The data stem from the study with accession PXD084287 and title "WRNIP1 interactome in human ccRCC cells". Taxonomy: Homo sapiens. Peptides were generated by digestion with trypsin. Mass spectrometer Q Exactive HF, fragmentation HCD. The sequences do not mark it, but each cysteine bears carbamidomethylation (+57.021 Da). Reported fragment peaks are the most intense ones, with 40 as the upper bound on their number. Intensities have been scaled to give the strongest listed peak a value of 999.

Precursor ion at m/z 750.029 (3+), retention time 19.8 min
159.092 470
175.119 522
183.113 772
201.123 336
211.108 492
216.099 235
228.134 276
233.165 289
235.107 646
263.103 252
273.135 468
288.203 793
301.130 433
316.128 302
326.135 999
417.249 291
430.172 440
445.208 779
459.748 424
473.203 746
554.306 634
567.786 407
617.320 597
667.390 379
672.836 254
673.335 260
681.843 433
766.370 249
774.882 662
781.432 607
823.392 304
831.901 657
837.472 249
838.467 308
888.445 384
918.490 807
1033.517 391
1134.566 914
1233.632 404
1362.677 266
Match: [Gln->pyro-Glu]-QVDFLNWEVTDHNLHELR
Conf.: very strong, 99%
Backbone bonds with an ion: 16 of 17
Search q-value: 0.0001
Source protein: U3 small nucleolar ribonucleoprotein protein IMP3 (IMP3, Q9NV31)
Position in protein: 15-32
Species: Homo sapiens
Fragment annotation: 159.092 imm. W; 175.119 y1; 183.113 a2; 201.123 internal VT; 211.108 b2; 228.134 internal LN; 235.107 internal DF-CO; 263.103 internal DF; 273.135 internal NW-CO; 288.203 y2; 301.130 internal NW; 316.128 internal WE; 326.135 b3; 417.249 y3; 430.172 internal NWE; 445.208 a4; 459.748 y7(2+); 473.203 b4; 554.306 y4; 567.786 y9(2+); 617.320 y10(2+); 667.390 y5; 672.836 y11-H2O(2+); 673.335 y11-NH3(2+); 681.843 y11(2+); 766.370 y12-NH3(2+); 774.882 y12(2+); 781.432 y6; 823.392 y13-NH3(2+); 831.901 y13(2+); 888.445 y14(2+); 918.490 y7; 1033.517 y8; 1134.566 y9; 1233.632 y10; 1362.677 y11